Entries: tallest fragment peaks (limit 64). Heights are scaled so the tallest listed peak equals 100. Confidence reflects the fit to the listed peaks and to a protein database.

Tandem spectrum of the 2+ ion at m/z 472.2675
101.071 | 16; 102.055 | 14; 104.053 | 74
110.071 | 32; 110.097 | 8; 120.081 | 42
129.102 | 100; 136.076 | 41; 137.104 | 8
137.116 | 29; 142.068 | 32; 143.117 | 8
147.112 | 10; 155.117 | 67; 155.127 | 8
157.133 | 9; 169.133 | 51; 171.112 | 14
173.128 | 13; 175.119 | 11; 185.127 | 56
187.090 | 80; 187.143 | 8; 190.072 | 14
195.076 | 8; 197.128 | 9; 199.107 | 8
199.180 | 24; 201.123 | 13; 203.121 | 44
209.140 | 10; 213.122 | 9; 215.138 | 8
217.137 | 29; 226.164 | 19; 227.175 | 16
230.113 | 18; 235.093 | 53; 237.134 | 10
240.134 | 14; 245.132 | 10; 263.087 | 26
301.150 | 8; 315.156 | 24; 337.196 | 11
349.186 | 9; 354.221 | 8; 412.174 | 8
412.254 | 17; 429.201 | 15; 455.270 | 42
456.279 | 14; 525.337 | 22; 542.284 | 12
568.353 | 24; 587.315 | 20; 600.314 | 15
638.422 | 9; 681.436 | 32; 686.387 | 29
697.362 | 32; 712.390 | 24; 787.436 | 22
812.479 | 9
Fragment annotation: 155.127 -> y1 +K[+8.0142]; 226.164 -> y2 +A; 354.221 -> y3 +Q; 455.270 -> y4 +T; 568.353 -> y5 +I; 681.436 -> y6 +L; 812.479 -> y7 +M; 263.087 -> b2 +MM; 137.116 -> y1-H2O; 209.140 -> y2-NH3; 337.196 -> y3-NH3; 235.093 -> a2; 301.150 -> int TQA; 456.279 -> int LITQ; 101.071 -> Q immonium; 104.053 -> M immonium
Sequences that fit:
#1 MMLITQAK[+8.0142], probability 90%
Mass error: +8.7 ppm
Bond coverage: 7 of 7
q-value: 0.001
From protein: Kinesin-like protein KIF20B (KIF20B, Q96Q89)
Taxon: Homo sapiens
Observed mass: 942.520 Da
Residues whose order the peaks leave open: none

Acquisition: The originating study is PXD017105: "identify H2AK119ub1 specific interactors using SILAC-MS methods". The origin of the sample is Homo sapiens. The sample: strain: HEK293T; material: nuclear extract pull-down; extract: mononucleosome pull-down, in-gel digest; bait: H2AK119ub1 mononucleosome and unmodified H2A mononucleosome mixed. Digestion was done with trypsin. The spectra come from Q Exactive, and fragmentation was by HCD.